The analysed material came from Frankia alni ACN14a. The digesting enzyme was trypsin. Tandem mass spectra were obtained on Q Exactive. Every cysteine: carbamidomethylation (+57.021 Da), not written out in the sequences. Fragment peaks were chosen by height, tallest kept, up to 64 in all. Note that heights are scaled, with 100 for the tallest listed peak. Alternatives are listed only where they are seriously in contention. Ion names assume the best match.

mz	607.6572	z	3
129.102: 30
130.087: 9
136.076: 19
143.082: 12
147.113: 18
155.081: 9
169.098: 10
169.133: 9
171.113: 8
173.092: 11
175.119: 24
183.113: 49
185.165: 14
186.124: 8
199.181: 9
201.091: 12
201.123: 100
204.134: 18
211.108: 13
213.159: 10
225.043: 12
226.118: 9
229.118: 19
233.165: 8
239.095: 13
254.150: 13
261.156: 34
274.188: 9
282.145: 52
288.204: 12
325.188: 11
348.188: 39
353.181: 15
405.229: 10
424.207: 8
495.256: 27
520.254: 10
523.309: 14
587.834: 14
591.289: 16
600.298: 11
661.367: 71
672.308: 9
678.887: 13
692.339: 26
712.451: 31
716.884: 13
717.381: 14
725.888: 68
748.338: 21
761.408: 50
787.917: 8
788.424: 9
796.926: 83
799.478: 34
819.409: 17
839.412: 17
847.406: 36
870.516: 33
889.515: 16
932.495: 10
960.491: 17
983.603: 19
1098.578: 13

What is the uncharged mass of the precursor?
Mass (neutral) 1819.950 Da, computed as (m/z − 1.00728) × 3.

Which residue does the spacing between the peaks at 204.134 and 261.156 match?
Observed 57.022, residue mass 57.021, matched to glycine (G).

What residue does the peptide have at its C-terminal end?
K = lysine.

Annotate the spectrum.
y1-H2O: 129.10
y1-NH3: 130.09
int AA: 143.08
y1: 147.11
int PA: 169.10
int VA: 171.11
y2-H2O: 186.12
a2: 201.12
y2: 204.13
b2-H2O: 211.11
b2: 229.12
y3: 261.16
b3-H2O: 282.15
y4: 348.19
b4-H2O: 353.18
y5: 495.26
y10++: 523.31
y11++: 587.83
y12++: 661.37
y13-H2O++: 716.88
y13-NH3++: 717.38
y13++: 725.89
y14++: 761.41
y15-H2O++: 787.92
y15-H2O++ isotope: 788.42
y15++: 796.93
y9: 889.52

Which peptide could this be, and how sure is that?
* EVAAEFERPALLFSGGK (99%)